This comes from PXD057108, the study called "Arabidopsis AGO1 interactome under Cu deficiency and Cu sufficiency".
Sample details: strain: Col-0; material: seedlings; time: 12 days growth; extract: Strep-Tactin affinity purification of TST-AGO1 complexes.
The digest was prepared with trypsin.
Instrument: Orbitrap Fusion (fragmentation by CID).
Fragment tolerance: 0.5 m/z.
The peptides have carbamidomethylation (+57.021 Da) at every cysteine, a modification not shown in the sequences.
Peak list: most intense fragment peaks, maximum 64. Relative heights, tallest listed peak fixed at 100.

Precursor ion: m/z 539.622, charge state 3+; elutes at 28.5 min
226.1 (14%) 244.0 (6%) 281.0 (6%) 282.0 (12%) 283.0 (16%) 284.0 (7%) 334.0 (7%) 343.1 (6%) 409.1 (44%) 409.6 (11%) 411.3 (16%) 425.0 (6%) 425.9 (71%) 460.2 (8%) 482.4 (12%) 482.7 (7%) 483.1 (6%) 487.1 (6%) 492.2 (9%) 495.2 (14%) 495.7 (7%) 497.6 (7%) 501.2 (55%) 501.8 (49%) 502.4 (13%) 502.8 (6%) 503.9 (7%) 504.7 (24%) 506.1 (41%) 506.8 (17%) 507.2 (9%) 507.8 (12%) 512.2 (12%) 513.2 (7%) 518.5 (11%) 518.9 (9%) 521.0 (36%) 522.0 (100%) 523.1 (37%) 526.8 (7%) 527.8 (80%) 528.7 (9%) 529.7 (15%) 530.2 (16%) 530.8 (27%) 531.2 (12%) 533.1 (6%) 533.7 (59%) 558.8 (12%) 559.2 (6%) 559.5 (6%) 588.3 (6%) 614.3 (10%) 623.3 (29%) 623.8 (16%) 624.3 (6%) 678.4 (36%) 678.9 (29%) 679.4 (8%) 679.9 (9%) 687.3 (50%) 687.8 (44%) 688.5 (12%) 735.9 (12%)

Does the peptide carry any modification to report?
Negative.

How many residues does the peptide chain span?
A total of 14 residues.

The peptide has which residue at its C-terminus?
The residue is lysine (K).

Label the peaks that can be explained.
b_2-H2O at 226.1, b_2 at 244.0, y_7 2+ at 409.1, y_4 at 460.2, b_4-H2O at 483.1, b_4 at 501.2, prec-H2O 3+ at 533.7, y_10 2+ at 558.8, y_5 at 588.3, b_5 at 614.3, y_11 2+ at 623.3, y_12 2+ at 687.3, b_13 2+ at 735.9

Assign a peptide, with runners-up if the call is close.
DKQELADTQKELAK, 0.99